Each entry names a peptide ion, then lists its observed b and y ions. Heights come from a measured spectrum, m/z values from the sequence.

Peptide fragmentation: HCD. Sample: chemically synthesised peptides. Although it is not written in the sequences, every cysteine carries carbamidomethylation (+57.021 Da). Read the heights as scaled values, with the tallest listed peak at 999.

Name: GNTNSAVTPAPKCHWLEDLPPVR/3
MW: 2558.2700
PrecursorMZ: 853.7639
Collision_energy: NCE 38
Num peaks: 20
172.072 187 b2
175.119 295 y1
273.119 157 b3
371.240 89 y3
468.293 568 y4
581.377 999 y5
631.338 39 y10^2+
696.404 101 y6
823.927 418 y13^2+
825.446 194 y7
859.446 93 y14^2+
907.972 115 y15^2+
938.531 292 y8
958.496 65 y16^2+
1124.610 335 y9
1261.669 221 y10
1421.699 97 y11
1549.794 47 y12
1646.847 113 y13
1814.937 46 y15

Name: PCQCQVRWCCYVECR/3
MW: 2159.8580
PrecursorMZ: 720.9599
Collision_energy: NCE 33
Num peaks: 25
175.119 184 y1
258.091 486 b2
335.150 452 y2
386.149 111 b3
464.192 108 y3
465.208 92 b7^2+
546.180 29 b4
563.261 111 y4
638.263 37 b9^2+
674.238 30 b5
694.786 243 y9^2+
718.278 16 b10^2+
726.324 102 y5
744.321 151 y10^2+
799.810 69 b11^2+
808.350 152 y11^2+
849.344 22 b12^2+
886.355 137 y6
888.365 552 y12^2+
913.865 19 b13^2+
929.408 20 b7
952.395 823 y13^2+
1032.410 999 y14^2+
1046.385 99 y7
1232.465 87 y8

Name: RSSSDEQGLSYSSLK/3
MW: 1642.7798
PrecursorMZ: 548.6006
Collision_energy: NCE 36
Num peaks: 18
147.113 160 y1
244.140 25 b2
260.197 91 y2
331.172 84 b3
331.641 35 b6^2+
347.229 130 y3
418.204 107 b4
424.181 57 b8^2+
434.261 239 y4
533.231 999 b5
597.324 225 y5
662.274 461 b6
684.356 606 y6
790.333 100 b7
797.440 120 y7
847.354 479 b8
854.462 342 y8
960.438 18 b9

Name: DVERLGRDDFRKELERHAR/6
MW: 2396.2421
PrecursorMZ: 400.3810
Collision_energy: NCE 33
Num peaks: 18
175.119 91 y1
192.111 38 y3^2+
215.103 13 b2
246.156 45 y2
261.152 6 y6^3+
270.162 50 y4^2+
334.683 41 y5^2+
383.215 88 y3
391.225 100 y6^2+
398.899 22 y9^3+
413.730 15 b7^2+
447.921 999 y10^3+
455.746 72 y7^2+
471.244 136 b8^2+
486.264 44 y11^3+
519.794 76 y8^2+
524.606 23 y12^3+
528.757 34 b9^2+

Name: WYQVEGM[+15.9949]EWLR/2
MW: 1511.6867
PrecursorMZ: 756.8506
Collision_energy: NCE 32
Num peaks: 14
175.119 543 y1
288.203 301 y2
350.150 772 b2
474.282 402 y3
478.208 682 b3
518.250 28 y8^2+
577.277 75 b4
603.325 284 y4
750.360 104 y5
807.382 923 y6
936.424 999 y7
1035.493 920 y8
1163.551 653 y9
1326.615 239 y10

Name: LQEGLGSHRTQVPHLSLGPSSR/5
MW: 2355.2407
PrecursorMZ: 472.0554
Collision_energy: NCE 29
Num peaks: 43
175.119 118 y1
223.622 847 y4^2+
242.150 579 b2
252.132 185 y5^2+
262.151 197 y2
308.674 45 y6^2+
349.183 999 y3
352.190 12 y7^2+
371.193 64 b3
403.211 28 b11^3+
408.732 31 y8^2+
428.214 186 b4
436.234 194 b12^3+
446.236 801 y4
460.253 26 y13^3+
477.262 24 y9^2+
503.257 968 y5
512.286 38 y14^3+
514.271 262 b14^3+
525.788 195 y10^2+
540.283 23 b10^2+
551.966 124 b15^3+
557.973 85 y15^3+
580.976 244 b16^3+
586.983 73 y16^3+
598.320 40 b6
604.313 45 b11^2+
605.991 424 y17^3+
616.341 369 y6
618.671 18 b17^3+
637.678 145 b18^3+
643.685 44 y18^3+
653.847 96 b12^2+
662.692 164 y19^3+
685.352 58 b7
702.373 49 b13^2+
703.373 448 y7
705.707 33 y20^3+
770.903 139 b14^2+
816.457 75 y8
827.445 19 b15^2+
836.456 60 y15^2+
1050.569 14 y10

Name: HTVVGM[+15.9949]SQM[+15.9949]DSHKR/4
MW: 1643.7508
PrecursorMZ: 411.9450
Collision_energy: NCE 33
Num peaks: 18
175.119 922 y1
220.640 76 y3^2+
239.114 790 b2
247.640 40 b5^2+
264.156 628 y4^2+
303.214 383 y2
321.670 57 y5^2+
338.182 999 b3
395.187 336 y6^2+
437.251 217 b4
440.273 210 y3
459.217 111 y7^2+
494.272 884 b5
502.733 657 y8^2+
503.238 324 y13^3+
527.305 365 y4
642.332 433 y5
789.367 208 y6

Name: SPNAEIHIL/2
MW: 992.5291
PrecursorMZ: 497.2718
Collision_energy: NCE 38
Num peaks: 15
132.102 142 y1
185.092 685 b2
245.186 341 y2
299.135 128 b3
370.172 204 b4
375.182 140 b7^2+
382.245 999 y3
453.756 111 y8^2+
495.329 234 y4
499.215 536 b5
612.299 274 b6
624.372 111 y5
695.409 208 y6
749.358 136 b7
809.452 294 y7

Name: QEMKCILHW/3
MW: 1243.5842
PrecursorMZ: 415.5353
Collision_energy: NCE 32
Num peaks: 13
205.097 225 y1
258.108 33 b2
342.156 999 y2
364.681 21 y5^2+
428.729 99 y6^2+
455.240 370 y3
494.249 60 y7^2+
517.244 71 b4
520.754 20 b8^2+
568.324 152 y4
677.275 21 b5
728.355 247 y5
856.450 67 y6

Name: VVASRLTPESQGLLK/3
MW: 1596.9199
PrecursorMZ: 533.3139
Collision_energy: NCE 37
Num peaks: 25
147.113 377 y1
187.144 5 y3^2+
199.144 363 b2
257.161 11 b5^2+
260.197 391 y2
270.181 18 b3
373.281 54 y3
430.302 152 y4
436.248 74 y8^2+
513.314 45 b5
520.790 3 b10^2+
558.361 34 y5
621.364 11 y11^2+
626.398 25 b6
645.393 167 y6
664.880 78 y12^2+
669.872 3 b13^2+
700.399 999 y13^2+
727.446 86 b7
749.933 299 y14^2+
774.436 50 y7
871.488 188 y8
953.541 8 b9
972.536 29 y9
1085.620 21 y10

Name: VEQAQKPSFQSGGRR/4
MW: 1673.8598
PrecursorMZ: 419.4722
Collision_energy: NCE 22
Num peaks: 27
175.119 5 y1
223.135 2 y4^2+
229.118 215 b2
266.651 5 y5^2+
330.680 6 y6^2+
331.174 51 y9^3+
331.220 2 y2
342.687 5 b6^2+
357.177 33 b3
373.872 33 y10^3+
388.242 2 y3
404.215 14 y7^2+
416.558 25 y11^3+
428.214 16 b4
440.237 296 y12^3+
447.731 27 y8^2+
482.924 999 y13^3+
496.257 400 y9^2+
508.264 3 b9^2+
525.938 875 y14^3+
532.295 8 y5
556.273 15 b5
560.305 70 y10^2+
624.334 57 y11^2+
659.852 66 y12^2+
660.354 46 y6
684.367 2 b6